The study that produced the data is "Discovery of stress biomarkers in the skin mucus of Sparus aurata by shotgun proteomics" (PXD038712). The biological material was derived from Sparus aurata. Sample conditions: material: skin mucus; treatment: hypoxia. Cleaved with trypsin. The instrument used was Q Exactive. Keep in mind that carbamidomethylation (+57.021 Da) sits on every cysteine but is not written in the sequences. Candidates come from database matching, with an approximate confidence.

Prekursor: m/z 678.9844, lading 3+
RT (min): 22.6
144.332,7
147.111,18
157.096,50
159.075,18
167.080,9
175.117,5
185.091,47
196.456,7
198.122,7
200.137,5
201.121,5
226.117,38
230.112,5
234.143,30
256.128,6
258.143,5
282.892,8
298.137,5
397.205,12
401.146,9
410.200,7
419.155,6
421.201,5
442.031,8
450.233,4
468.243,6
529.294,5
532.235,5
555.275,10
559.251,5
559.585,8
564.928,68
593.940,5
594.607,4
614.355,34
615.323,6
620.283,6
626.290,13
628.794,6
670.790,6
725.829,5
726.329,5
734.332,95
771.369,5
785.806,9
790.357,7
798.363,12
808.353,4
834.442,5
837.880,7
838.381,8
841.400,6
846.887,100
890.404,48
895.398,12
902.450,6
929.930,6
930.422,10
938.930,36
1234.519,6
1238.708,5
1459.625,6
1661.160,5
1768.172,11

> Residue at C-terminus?
K, lysine.

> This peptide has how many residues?
It has 19 residues.

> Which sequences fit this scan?
1. ASPSPQPDREEASQSAYSK - 0.99

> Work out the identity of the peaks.
147.111: y1, 157.096: int(SP-CO), 159.075: b2, 167.080: int(SP-H2O), 185.091: int(SP), 198.122: int(PQ-CO), 226.117: int(PQ), 234.143: y2, 256.128: b3, 397.205: y3, 410.200: int(PSPQ), 421.201: y8^2+, 450.233: y4-H2O, 468.243: y4, 555.275: y5, 593.940: y16^3+, 626.290: y17^3+, 725.829: y13-NH3^2+, 726.329: y13-NH3^2+ M+1, 734.332: y13^2+, 798.363: y14^2+, 837.880: y15-H2O^2+, 838.381: y15-NH3^2+, 841.400: y8, 846.887: y15^2+, 890.404: y16^2+, 929.930: y17-H2O^2+, 930.422: y17-NH3^2+, 938.930: y17^2+